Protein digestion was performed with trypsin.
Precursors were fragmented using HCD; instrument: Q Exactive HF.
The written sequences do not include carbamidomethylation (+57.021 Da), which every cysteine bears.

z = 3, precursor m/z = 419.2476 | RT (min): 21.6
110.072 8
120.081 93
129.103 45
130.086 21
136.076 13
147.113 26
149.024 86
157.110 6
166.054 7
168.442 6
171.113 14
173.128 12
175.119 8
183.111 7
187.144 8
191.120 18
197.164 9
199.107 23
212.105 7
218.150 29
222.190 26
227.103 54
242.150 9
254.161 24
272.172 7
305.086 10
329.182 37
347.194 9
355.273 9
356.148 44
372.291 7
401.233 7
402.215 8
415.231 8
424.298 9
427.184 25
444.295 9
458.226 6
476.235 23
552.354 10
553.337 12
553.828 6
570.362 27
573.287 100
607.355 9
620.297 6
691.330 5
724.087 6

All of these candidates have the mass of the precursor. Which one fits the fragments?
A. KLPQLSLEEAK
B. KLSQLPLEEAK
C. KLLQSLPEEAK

C fits best. Looking at matched b and y ions, we get 4 for A, 5 for B and 7 for C.

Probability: 99%
Assignments: 129.103 = y1-18 | 130.086 = y1-17 | 147.113 = y1 | 218.150 = y2 | 329.182 = y3-18 | 347.194 = y3 | 355.273 = b3 | 356.148 = internal PEE | 427.184 = internal PEEA | 458.226 = y4-18 | 476.235 = y4 | 552.354 = b5-18 | 553.337 = b5-17 | 570.362 = b5 | 573.287 = y5